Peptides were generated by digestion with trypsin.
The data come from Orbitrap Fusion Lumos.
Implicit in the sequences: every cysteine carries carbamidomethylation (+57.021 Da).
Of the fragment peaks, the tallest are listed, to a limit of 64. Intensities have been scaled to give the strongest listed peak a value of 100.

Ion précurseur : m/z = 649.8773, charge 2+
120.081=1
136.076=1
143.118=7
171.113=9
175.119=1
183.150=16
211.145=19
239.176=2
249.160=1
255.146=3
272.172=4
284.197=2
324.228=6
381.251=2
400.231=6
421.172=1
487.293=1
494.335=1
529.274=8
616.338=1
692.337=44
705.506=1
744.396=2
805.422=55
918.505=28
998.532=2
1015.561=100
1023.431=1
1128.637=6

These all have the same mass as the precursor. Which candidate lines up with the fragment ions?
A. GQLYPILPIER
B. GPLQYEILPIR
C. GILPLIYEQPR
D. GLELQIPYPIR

Pick C, GILPLIYEQPR. Tally of matched b and y ions: 1 for A, 1 for B, 13 for C and 3 for D.

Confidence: high, 99%
Peak labels: imm(Y) (136.076) | a2 (143.118) | b2 (171.113) | y1 (175.119) | internal-LP-28 (183.150) | internal-LP (211.145) | y2-17 (255.146) | y2 (272.172) | b3 (284.197) | internal-ILP (324.228) | b4 (381.251) | y3 (400.231) | internal-YEQ (421.172) | internal-PLIY (487.293) | b5 (494.335) | y4 (529.274) | internal-PLIYE (616.338) | y5 (692.337) | internal-PLIYEQ (744.396) | y6 (805.422) | y7 (918.505) | y8-17 (998.532) | y8 (1015.561) | y9 (1128.637)